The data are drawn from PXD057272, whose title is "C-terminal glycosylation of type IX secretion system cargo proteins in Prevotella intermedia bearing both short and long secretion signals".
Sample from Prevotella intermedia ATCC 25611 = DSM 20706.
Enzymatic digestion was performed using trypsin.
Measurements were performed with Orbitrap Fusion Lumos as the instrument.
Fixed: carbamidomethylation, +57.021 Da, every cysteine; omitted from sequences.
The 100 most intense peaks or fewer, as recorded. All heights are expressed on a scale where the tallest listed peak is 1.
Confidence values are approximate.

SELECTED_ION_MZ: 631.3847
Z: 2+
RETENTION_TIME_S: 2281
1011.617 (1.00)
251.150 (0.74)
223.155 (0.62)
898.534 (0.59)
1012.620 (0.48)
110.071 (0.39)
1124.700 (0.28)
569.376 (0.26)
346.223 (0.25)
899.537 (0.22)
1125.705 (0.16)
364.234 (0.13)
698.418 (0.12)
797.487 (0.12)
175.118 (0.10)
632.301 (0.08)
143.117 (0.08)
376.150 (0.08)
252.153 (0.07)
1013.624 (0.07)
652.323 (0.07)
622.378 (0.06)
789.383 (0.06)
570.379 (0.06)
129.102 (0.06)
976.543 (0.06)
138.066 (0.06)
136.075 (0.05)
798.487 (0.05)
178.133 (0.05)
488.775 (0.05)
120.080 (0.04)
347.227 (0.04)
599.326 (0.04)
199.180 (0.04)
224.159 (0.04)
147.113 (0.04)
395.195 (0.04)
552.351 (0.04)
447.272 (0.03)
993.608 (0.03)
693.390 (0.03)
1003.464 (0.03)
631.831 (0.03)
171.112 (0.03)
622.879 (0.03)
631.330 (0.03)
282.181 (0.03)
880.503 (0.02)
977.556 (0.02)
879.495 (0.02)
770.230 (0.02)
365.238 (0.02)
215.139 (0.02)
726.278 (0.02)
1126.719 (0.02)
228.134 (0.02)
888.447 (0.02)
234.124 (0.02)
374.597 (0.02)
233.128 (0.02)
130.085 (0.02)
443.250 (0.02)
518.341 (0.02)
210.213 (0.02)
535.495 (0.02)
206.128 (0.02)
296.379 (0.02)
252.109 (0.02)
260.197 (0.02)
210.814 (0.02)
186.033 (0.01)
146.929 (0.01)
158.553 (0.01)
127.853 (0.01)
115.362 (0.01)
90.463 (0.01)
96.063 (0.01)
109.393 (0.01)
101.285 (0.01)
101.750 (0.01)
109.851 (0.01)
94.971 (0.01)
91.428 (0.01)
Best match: HLITVEPLAIR
Reliability: 0.99
Theoretical neutral mass: 1260.7554 Da; Precursor mass error: -0.4 ppm; Matched intensity: 80%; Bonds covered: 7 of 10; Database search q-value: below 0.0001; Precursor neutral mass: 1260.755 Da; Order not fixed by the main ion series: P7-I10
Interpreted peaks:
y_1+	175.118
y_5+	569.376
y_6+	698.418
y_7+	797.487
y_8+	898.534
y_9+	1011.617
y_10+	1124.700
b_2+	251.150
b_3+	364.234
b_6+	693.390
y_5-NH3+	552.351
y_9-H2O+	993.608
b_3-H2O+	346.223
b_4-H2O+	447.272
a_2+	223.155
precursor-H2O++	622.378
int(IT)	215.139
int(PLA)	282.181
int(ITVE)	443.250
imm H	110.071
a_2+ 13C	224.159
b_2+ 13C	252.153
b_3-H2O+ 13C	347.227
b_3+ 13C	365.238
y_5+ 13C	570.379
precursor-H2O++ 13C	622.879
y_7+ 13C	798.487
y_8+ 13C	899.537
y_9+ 13C	1012.620
y_9+ 13C2	1013.624
y_10+ 13C	1125.705